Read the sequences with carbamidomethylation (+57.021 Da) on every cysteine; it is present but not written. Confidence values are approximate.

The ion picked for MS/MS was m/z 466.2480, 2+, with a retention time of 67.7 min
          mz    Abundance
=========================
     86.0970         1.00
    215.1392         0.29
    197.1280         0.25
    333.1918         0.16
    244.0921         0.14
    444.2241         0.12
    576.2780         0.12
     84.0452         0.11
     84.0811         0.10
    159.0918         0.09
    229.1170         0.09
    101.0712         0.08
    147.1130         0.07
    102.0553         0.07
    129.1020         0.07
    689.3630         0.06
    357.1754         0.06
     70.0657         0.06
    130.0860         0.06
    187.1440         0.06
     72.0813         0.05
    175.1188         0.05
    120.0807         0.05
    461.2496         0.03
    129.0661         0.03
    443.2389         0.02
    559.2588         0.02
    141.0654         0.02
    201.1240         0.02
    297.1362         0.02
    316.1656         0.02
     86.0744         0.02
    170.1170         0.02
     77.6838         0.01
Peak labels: 86.0970 [immonium L/I], 215.1392 [a2], 333.1918 [y2], 244.0921 [internal-DQ], 444.2241 [y3-NH3], 576.2780 [y4], 84.0452 [immonium E-H2O], 84.0811 [immonium K-NH3], 159.0918 [immonium W], 229.1170 [internal-LD], 101.0712 [immonium Q], 147.1130 [y1], 102.0553 [a1], 129.1020 [y1-H2O], 689.3630 [y5], 357.1754 [internal-LDQ], 130.0860 [y1-NH3], 461.2496 [y3], 443.2389 [y3-H2O], 201.1240 [internal-LD-CO], 316.1656 [y2-NH3]
Suggested sequence: ELLDQWK
Est. probability: 0.99
Chemical formula: C43H66N10O13
Error: +0.4 ppm
Backbone bonds with an ion: 5 of 6
Precursor neutral mass: 930.481 Da
Residues the ladder does not order: E1-L2

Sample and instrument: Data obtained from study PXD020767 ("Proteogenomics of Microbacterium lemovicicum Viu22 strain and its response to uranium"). Species: Microbacterium sp. LEw-1055. Conditions of this sample: strain: Viu22. The proteins were cleaved with trypsin. Spectra were acquired on Q Exactive HF.